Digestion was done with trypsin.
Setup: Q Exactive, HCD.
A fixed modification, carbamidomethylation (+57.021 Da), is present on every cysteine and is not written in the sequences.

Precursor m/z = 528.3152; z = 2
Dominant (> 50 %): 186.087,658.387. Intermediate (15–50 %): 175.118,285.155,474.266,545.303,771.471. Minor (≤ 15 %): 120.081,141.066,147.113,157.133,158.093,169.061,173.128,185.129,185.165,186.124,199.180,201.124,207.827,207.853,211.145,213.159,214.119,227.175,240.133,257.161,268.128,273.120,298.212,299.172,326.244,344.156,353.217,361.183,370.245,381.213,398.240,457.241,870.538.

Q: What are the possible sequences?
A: ANVLLAIADR
Reliability: 99%

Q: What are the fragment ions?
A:
m/z 157.133: internal-LA-CO
m/z 158.093: a2+
m/z 169.061: b2-NH3+
m/z 175.118: y1+
m/z 185.129: internal-LA
m/z 185.165: internal-VL-CO
m/z 186.087: b2+
m/z 186.124: internal-NV-CO
m/z 199.180: internal-LL-CO
m/z 213.159: internal-VL
m/z 214.119: internal-NV
m/z 227.175: internal-LL
m/z 257.161: a3+
m/z 268.128: b3-NH3+
m/z 273.120: y2-NH3+
m/z 285.155: b3+
m/z 298.212: internal-LLA
m/z 326.244: internal-VLL
m/z 344.156: y3-NH3+
m/z 361.183: y3+
m/z 370.245: a4+
m/z 381.213: b4-NH3+
m/z 398.240: b4+
m/z 457.241: y4-NH3+
m/z 474.266: y4+
m/z 545.303: y5+
m/z 658.387: y6+
m/z 771.471: y7+
m/z 870.538: y8+